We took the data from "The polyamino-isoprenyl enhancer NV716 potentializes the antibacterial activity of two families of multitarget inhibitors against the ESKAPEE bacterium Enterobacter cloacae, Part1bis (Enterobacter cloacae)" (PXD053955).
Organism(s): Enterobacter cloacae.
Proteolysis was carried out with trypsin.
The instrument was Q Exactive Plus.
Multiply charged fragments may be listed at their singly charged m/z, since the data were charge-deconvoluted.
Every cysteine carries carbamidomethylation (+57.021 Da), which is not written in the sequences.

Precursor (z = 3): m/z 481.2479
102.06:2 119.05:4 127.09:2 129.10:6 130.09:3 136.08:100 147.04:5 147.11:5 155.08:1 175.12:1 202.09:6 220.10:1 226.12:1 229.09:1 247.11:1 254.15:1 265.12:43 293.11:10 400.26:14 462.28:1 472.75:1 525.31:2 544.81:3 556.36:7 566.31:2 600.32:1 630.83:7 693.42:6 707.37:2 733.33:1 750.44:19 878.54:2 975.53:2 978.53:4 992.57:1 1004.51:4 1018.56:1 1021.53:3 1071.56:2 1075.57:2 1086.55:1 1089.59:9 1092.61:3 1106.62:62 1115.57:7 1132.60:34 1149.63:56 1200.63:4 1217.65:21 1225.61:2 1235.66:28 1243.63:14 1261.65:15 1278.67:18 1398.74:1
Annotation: nothing assigned
Top candidate: not identified